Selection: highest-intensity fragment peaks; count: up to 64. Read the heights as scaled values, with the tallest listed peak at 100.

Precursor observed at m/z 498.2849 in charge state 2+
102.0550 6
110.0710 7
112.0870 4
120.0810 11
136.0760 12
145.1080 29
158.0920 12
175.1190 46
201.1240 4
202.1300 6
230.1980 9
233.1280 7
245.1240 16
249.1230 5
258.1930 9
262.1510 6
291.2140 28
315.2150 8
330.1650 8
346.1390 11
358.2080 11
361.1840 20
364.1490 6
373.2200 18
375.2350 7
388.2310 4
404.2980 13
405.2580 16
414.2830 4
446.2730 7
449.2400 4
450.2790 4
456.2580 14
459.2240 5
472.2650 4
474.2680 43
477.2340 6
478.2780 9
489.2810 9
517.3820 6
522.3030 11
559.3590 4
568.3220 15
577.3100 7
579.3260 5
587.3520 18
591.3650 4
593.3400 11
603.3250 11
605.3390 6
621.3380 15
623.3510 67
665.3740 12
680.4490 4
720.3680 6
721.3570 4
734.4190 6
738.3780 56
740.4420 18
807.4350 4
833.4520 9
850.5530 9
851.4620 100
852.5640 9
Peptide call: (itraq4)-LDTFLSR
Assignment confidence: 0.99
Formula: C42[13C]3H74N11[15N]O13
Monoisotopic mass: 994.5569 Da
Explained intensity: 56%
Backbone bonds with an ion: 6 of 6
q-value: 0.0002
Stretches of unproven order: none
Ion assignments: 112.0870 -> immonium R-NH3; 120.0810 -> immonium F; 145.1080 -> whole tag; 158.0920 -> y1-NH3; 175.1190 -> y1; 201.1240 -> internal-LS; 230.1980 -> a1; 245.1240 -> y2-NH3; 249.1230 -> internal-TF; 258.1930 -> b1; 262.1510 -> y2; 346.1390 -> internal-DTF-H2O; 358.2080 -> y3-NH3; 364.1490 -> internal-DTF; 373.2200 -> b2; 375.2350 -> y3; 446.2730 -> a3; 449.2400 -> internal-TFLS; 456.2580 -> b3-H2O; 474.2680 -> b3; 477.2340 -> internal-DTFL; 489.2810 -> p-H2O^2; 522.3030 -> y4; 593.3400 -> a4; 603.3250 -> b4-H2O; 605.3390 -> y5-H2O; 621.3380 -> b4; 623.3510 -> y5; 720.3680 -> y6-H2O; 721.3570 -> y6-NH3; 734.4190 -> b5; 738.3780 -> y6

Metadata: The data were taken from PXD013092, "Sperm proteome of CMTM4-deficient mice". organism=Mus musculus. Sample details: material: sperm; itraq mix: Cmtm4 knockout and wild type. For digestion, trypsin was used. Analysis was carried out on Q Exactive.